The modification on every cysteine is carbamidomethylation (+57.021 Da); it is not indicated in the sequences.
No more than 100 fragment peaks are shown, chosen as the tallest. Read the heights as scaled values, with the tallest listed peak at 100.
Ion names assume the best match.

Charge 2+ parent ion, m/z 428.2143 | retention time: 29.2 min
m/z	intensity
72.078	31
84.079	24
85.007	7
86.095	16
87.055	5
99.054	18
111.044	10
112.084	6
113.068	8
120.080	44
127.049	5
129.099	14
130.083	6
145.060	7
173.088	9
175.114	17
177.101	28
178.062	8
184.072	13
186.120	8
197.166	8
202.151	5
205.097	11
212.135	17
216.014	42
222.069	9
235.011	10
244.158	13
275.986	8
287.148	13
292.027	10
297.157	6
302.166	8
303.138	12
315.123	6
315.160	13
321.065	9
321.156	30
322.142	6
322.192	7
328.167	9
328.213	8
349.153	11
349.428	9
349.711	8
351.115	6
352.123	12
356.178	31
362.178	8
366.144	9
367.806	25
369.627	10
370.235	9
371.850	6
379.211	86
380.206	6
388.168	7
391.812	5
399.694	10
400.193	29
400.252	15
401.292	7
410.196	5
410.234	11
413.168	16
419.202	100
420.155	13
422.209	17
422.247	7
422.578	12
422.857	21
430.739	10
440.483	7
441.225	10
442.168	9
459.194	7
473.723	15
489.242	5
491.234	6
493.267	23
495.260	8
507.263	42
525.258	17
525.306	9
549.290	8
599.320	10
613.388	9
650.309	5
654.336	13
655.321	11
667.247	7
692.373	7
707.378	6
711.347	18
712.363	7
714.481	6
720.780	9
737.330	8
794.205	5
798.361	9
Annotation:
322.192,y2 +FR
379.211,y3 +G
507.263,y4 +Q
654.336,y5 +F
711.347,y6 +G
356.178,y6(2+)
399.694,y7(2+) +S
145.060,b2 +GS
349.153,b4 +GF
362.178,y3-NH3
127.049,b2-H2O
184.072,b3-H2O
459.194,b5-H2O
321.156,a4
419.202,parent-H2O(2+)
120.080,Imm-F
Sequences that fit:
* GSGFQGFR: probable, 90%
Elemental formula: C38H54N12O11
Calculated mass: 854.4035 Da
Precursor error: +12.3 ppm
Bonds covered: 6 of 7
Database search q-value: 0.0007
Protein: Caffeic acid 3-O-methyltransferase (L484_003471, W9R5L1)
Residues: 124-131

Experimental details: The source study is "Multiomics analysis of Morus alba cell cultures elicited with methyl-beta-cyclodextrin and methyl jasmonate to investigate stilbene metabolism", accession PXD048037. Species: Morus alba. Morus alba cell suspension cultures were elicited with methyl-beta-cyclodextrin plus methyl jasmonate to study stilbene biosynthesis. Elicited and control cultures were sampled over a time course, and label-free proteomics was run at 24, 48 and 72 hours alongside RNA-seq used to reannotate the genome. Sample details: material: suspension culture cells; extract: total protein, phenol extraction, tryptic digest. Protein digestion was performed with trypsin. Fragmentation: CID; instrument: 6550 iFunnel Q-TOF LC/MS.